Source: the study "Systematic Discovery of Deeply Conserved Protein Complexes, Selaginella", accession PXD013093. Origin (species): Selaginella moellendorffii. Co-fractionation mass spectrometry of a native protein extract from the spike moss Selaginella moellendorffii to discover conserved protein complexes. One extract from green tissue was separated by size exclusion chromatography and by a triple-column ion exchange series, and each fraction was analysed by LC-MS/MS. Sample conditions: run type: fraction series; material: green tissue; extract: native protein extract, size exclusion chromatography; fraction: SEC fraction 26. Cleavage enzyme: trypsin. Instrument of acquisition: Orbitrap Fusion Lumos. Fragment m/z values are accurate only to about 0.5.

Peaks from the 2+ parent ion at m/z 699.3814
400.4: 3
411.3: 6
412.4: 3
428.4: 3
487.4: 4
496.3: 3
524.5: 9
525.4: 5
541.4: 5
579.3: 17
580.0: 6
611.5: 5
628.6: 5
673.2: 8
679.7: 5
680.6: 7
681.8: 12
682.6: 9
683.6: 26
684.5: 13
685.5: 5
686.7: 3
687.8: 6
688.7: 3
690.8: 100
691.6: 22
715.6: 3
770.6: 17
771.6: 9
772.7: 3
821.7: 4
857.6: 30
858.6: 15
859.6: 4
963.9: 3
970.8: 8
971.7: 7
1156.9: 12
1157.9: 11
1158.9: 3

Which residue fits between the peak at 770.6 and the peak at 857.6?
The gap is 87.0, which matches serine (S), residue mass 87.0.

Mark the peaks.
411.3 is b3-NH3 | 428.4 is b3 | 487.4 is y5 | 524.5 is b4-NH3 | 541.4 is b4 | 579.3 is y11^2 | 611.5 is b5-NH3 | 628.6 is b5 | 683.6 is y7 | 684.5 is y7+i | 690.8 is precursor-H2O^2 | 715.6 is b6 | 770.6 is y8 | 771.6 is y8+i | 857.6 is y9 | 858.6 is y9+i | 970.8 is y10 | 971.7 is y10+i | 1156.9 is y11

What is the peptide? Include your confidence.
QIWLSSPVSGPAR (almost certain, 99%)

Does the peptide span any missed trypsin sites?
No, none.